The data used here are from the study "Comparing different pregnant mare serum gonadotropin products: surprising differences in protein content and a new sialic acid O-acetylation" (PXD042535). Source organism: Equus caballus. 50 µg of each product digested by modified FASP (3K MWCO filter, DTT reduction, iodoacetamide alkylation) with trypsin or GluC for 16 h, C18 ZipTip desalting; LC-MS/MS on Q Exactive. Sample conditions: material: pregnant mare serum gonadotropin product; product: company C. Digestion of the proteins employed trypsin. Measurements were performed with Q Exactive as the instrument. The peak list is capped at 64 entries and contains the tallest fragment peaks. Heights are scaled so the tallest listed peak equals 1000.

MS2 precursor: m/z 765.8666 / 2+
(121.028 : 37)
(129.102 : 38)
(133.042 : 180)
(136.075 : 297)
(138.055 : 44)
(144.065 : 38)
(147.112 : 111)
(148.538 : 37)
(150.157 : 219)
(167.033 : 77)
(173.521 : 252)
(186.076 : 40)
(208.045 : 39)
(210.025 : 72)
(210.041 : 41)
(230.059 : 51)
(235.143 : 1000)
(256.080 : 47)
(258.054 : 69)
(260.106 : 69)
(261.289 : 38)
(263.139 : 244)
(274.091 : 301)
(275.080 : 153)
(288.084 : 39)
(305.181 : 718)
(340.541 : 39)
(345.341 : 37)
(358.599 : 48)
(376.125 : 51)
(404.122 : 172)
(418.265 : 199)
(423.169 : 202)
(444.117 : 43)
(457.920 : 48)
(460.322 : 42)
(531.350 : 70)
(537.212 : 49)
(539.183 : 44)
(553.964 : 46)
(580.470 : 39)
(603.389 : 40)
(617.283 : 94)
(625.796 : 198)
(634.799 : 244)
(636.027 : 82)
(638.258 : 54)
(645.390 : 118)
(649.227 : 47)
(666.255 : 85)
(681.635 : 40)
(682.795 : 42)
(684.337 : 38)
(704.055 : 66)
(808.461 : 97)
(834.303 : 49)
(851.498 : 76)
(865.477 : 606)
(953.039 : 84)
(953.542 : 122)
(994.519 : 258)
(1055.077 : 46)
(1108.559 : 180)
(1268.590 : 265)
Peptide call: YVC[Carbamidomethyl]NEGYNLIGTK
Certainty: firm
Modified residues: carbamidomethylation on C3; Molecular formula: C67H103N17O22S; Theoretical neutral mass: 1529.7184 Da; Cleavages seen: 11 of 12; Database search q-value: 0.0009; Precursor neutral mass: 1529.719 Da; Peptide ends: one end was not made by the enzyme; Order not shown by the fragments: G11-T12
Peak identities: a_2 = 235.143, y_3 = 305.181, y_8 = 865.477, Y immonium = 136.075, y_11 = 1268.590, y_9 = 994.519, y_11++ = 634.799, b_2 = 263.139, b_3 = 423.169, y_4 = 418.265, y_11-H2O++ = 625.796, y_10 = 1108.559, C(cam) immonium = 133.042, int. C[Carbamidomethyl]NE = 404.122, int. C[Carbamidomethyl]N = 275.080, y_6 = 645.390, y_1 = 147.112, y_7 = 808.461, b_5 = 666.255, y_5 = 531.350, int. VC[Carbamidomethyl] = 260.106, a_5 = 638.258, b_4 = 537.212, b_5-NH3 = 649.227, y_1-H2O = 129.102, y_12++ = 684.337